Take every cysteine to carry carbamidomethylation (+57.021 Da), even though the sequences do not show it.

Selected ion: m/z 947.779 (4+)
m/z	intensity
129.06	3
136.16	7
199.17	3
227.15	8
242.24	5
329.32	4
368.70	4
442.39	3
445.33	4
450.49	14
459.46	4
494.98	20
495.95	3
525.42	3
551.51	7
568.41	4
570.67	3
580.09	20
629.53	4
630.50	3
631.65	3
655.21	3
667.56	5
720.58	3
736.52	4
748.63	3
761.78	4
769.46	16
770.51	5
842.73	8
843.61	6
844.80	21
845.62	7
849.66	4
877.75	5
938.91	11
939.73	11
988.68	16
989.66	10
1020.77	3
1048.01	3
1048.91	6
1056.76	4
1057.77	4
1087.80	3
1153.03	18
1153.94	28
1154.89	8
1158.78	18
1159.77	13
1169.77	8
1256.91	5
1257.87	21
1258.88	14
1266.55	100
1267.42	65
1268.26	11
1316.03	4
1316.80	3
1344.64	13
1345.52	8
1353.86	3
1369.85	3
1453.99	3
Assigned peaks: 842.73 -> y7 | 1153.03 -> y21++ | 769.46 -> y21+++ | 1266.55 -> y23++ +PE | 844.80 -> y23+++ | 1316.03 -> y24++ +V | 877.75 -> y24+++ | 1344.64 -> y25++ +G | 568.41 -> b5 | 667.56 -> b6 +V | 459.46 -> b8++ +SY | 988.68 -> b9 +A | 494.98 -> b9++ | 1158.78 -> b11 +IG | 580.09 -> b11++ | 1257.87 -> b12 +V | 629.53 -> b12++ | 242.24 -> y2-H2O | 736.52 -> b7-H2O | 450.49 -> b8-H2O++ | 136.16 -> immonium Y | 989.66 -> b9 isotope | 1159.77 -> b11 isotope | 1258.88 -> b12 isotope
Candidate: RALVQVSYAIGVPEPLSVFVDTYGTGLIPDKEILK [90%]
PTMs: none
Molecular formula: C176H283N41O51
Calculated monoisotopic mass: 3787.0812 Da
Share of listed intensity explained: 57%
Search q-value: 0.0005
Residues whose order the peaks leave open: R1-Q5, S7-Y8, P13-E14, P15-I28, P29-K35

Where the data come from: This one is from Arabidopsis thaliana. Sample conditions: material: seedlings; time: 10 days old. The digestion used trypsin. Tandem mass spectra were obtained on Orbitrap Fusion. MS2 resolution: low (0.5 m/z tolerance).